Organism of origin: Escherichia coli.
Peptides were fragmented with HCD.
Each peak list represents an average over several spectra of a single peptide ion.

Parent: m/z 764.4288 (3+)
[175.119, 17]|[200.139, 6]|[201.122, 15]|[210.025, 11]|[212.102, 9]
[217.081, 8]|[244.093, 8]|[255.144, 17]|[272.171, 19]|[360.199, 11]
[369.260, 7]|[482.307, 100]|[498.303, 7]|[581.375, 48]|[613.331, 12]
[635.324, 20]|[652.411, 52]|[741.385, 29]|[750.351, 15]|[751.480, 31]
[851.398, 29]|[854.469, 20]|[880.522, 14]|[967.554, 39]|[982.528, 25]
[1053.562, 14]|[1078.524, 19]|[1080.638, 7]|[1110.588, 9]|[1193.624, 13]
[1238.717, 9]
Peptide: RVIEDQLQAGTLSEVAVPLPR
Confidence: 0.99
PTMs: none
Protein: Uncharacterized HTH-type transcriptional regulator YeiE (yeiE, P0ACR4)
Residues: 240-260
Taxon: Escherichia coli
Residues the ladder does not order: R1-I3, P18-L19
Labelled peaks: {"y1": 175.119, "int. LS": 201.122, "int. SE": 217.081, "int. DQ": 244.093, "y2-NH3": 255.144, "y2": 272.171, "b3": 369.260, "y4": 482.307, "b4": 498.303, "y5": 581.375, "b5": 613.331, "y6": 652.411, "b6": 741.385, "y7": 751.480, "b7": 854.469, "y8": 880.522, "y9": 967.554, "b8": 982.528, "b9": 1053.562, "y10": 1080.638, "b10": 1110.588, "b11-H2O": 1193.624, "y12": 1238.717}